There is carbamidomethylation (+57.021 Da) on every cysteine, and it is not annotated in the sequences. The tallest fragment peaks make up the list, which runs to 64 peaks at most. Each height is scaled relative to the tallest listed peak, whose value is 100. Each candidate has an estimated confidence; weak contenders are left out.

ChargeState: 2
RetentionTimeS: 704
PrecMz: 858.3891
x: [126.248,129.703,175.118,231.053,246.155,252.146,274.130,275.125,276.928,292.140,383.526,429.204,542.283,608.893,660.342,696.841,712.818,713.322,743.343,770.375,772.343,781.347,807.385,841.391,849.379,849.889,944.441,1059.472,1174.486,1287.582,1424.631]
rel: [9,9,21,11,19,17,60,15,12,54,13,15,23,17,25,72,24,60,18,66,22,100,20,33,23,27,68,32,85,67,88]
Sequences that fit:
1. GPHHLDN(+0.98)SSPGPGSEAR [0.99]
Mods: deamidation on N7
Formula: C70H106N24O27
Error: -1.3 ppm
Explained intensity: 72%
Bond coverage: 9 of 16
Measured neutral mass: 1714.764 Da
Matched peaks: 175.118 [y1] | 246.155 [y2] | 770.375 [y8] | 944.441 [y10] | 1059.472 [y11] | 1174.486 [y12] | 1287.582 [y13] | 1424.631 [y14] | 712.818 [y14(2+)] | 781.347 [y15(2+)] | 292.140 [b3] | 429.204 [b4] | 542.283 [b5] | 772.343 [b7] | 274.130 [b3-H2O] | 849.379 [precursor-H2O(2+)] | 849.889 [precursor-NH3(2+)] | 275.125 [int(HH)]

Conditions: Origin (species): Homo sapiens. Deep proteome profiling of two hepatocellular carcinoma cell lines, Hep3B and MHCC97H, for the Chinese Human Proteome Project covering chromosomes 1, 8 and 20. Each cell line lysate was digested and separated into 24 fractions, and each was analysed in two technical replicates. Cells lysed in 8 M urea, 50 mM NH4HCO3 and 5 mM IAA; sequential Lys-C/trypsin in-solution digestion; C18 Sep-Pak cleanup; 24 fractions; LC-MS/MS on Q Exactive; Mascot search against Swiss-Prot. Experimental condition: run type: fraction series; strain: MHCC97H; material: cells; health: hepatocellular carcinoma; method: Q Exactive, data-dependent LC-MS/MS; fraction: fraction 16. The fragmentation method was HCD.